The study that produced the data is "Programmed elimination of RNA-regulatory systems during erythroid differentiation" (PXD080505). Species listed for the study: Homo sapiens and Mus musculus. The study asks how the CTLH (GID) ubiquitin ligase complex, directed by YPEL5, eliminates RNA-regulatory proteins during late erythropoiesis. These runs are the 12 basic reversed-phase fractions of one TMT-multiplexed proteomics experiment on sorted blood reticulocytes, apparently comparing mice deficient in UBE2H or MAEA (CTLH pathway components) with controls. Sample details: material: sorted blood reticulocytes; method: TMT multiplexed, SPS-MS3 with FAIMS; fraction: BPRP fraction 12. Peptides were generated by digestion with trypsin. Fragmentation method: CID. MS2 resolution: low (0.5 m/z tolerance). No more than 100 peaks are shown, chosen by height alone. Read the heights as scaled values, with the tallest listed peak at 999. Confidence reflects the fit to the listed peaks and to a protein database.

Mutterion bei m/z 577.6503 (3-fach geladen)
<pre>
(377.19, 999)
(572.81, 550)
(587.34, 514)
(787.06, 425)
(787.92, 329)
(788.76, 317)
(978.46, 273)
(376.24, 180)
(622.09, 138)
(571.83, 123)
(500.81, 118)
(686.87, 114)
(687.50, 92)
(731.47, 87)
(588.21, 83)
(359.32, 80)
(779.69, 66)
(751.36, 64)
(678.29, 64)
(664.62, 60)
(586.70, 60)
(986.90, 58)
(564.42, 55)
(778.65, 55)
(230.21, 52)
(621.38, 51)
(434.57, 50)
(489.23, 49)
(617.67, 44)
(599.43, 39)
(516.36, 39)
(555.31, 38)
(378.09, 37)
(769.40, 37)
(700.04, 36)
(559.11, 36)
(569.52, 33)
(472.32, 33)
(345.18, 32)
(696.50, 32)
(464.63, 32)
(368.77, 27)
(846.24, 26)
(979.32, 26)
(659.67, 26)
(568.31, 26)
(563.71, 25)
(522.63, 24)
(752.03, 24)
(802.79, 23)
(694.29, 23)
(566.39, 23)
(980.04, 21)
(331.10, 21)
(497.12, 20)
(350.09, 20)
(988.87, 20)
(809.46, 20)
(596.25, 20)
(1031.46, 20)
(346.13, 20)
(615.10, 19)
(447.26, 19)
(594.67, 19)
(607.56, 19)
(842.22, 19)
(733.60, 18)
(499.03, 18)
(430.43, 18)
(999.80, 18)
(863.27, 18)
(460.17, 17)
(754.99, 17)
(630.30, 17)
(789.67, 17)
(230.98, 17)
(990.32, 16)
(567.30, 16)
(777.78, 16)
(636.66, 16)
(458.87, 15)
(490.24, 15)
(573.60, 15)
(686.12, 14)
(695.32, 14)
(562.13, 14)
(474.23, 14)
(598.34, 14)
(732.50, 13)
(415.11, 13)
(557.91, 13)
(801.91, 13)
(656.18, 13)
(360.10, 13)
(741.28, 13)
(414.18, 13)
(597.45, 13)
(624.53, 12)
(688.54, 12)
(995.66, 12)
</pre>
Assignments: [(376.24, "y1"), (489.23, "y2"), (731.47, "y4"), (516.36, "y6 2+"), (572.81, "y7 2+"), (686.87, "y9 2+"), (587.34, "b3"), (500.81, "b6 2+"), (622.09, "b8 2+"), (599.43, "y3-H2O"), (571.83, "precursor-H2O 3+"), (490.24, "y2 iso1"), (588.21, "b3 iso1"), (732.50, "y4 iso1")]
Candidate peptides:
1. (+229.16)-ELDLYDNQIK(+229.16) with a sodium ion in place of a proton (+21.982 Da) (unlocalised) 0.90